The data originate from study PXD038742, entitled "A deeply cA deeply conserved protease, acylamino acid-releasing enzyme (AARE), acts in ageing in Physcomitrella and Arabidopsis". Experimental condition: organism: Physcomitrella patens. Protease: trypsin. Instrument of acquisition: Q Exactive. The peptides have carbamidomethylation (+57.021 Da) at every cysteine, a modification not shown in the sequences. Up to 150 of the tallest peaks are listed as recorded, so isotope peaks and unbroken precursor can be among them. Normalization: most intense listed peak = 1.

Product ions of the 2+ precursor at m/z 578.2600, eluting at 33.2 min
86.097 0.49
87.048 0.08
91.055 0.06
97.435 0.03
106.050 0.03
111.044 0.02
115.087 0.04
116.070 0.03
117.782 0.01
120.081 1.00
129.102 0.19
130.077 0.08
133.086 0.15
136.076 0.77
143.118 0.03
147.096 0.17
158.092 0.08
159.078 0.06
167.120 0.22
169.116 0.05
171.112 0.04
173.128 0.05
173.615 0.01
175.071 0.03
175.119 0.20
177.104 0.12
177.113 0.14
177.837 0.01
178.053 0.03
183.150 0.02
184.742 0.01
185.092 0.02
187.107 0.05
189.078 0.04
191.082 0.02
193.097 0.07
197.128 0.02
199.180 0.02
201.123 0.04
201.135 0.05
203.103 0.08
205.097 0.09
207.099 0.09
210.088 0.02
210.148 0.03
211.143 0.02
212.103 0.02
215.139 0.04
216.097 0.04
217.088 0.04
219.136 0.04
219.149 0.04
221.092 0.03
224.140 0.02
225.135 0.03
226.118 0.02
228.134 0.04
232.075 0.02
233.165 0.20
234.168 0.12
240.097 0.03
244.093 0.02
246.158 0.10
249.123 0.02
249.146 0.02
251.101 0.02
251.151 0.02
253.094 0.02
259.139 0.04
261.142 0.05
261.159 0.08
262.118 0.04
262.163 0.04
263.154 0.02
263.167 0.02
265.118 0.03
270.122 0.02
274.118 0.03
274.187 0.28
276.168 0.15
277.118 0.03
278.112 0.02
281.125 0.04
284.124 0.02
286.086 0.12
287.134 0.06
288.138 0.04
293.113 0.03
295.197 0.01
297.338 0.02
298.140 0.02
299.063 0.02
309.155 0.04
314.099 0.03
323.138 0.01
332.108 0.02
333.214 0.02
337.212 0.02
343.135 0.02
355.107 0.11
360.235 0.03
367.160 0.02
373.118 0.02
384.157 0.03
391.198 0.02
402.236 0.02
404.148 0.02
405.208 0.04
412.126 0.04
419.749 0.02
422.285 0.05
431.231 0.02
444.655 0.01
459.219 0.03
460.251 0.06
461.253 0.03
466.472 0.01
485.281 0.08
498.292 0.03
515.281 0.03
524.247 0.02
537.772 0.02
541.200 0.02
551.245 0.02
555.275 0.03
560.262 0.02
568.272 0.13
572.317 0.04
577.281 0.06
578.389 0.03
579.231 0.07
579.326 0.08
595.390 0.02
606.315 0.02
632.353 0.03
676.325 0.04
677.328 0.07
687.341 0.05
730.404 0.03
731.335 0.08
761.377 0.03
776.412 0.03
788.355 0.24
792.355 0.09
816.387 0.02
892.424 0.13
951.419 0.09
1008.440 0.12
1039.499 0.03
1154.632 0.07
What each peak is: y1 = 175.119, y2 = 276.168, y3 = 405.208, y4 = 568.272, y5 = 731.335, y6 = 788.355, y7 = 951.419, y8 = 1008.440, b2 = 205.097, y1-NH3 = 158.092, y2-NH3 = 259.139, y4-NH3 = 551.245, a2 = 177.104, GYG internal = 278.112, YGY internal = 384.157, imm F = 120.081, imm Y = 136.076
Rank 1: FGYGYYETR [confident]
Modified residues: none; Chemical formula: C55H70N12O16; Mass error: +1.9 ppm; Bonds covered: 8 of 8; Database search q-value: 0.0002; Source protein: GH16 domain-containing protein (PHYPA_001191, A0A2K1L9R2); Location: 98-106; Observed mass: 1154.505 Da